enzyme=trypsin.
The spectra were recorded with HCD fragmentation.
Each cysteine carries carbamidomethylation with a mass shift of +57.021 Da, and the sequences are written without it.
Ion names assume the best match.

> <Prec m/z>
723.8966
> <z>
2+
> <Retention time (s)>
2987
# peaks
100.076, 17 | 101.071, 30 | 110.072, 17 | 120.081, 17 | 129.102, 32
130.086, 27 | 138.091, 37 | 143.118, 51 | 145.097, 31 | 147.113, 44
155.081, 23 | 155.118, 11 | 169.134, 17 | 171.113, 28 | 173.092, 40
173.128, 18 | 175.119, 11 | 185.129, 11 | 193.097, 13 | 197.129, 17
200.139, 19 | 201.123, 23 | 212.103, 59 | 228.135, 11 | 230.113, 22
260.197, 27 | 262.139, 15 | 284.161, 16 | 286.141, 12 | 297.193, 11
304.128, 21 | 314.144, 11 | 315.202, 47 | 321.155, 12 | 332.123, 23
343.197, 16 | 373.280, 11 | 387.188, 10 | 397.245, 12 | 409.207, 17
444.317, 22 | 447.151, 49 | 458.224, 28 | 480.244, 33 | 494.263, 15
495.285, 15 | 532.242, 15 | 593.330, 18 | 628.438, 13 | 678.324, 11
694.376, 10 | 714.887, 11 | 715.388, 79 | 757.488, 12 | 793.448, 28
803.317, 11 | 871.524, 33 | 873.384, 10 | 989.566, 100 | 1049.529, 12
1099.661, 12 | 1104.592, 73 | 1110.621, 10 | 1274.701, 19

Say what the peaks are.
mz,ion
147.113,y1
262.139,y2
409.207,y3
480.244,y4
593.330,y5
793.448,y7
989.566,y9
495.285,y9²⁺
1104.592,y10
1274.701,y12
173.092,b2
230.113,b3
343.197,b4
458.224,b5
129.102,y1-H2O
130.086,y1-NH3
155.081,b2-H2O
212.103,b3-H2O
145.097,a2
315.202,a4
714.887,precursor-H2O²⁺
715.388,precursor-NH3²⁺
143.118,int GI-CO
169.134,int PV-CO
171.113,int GI
173.128,int SL-CO
185.129,int IA
197.129,int PV
201.123,int SL
284.161,int PVS
286.141,int GID
387.188,int TGID
397.245,int PVSL
120.081,imm. F

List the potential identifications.
ATGIDPVSLIAFDK
Estimated probability: 99%

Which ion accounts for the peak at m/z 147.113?
Peak at m/z 147.113, assigned y1: the last residue (K), charge 1+.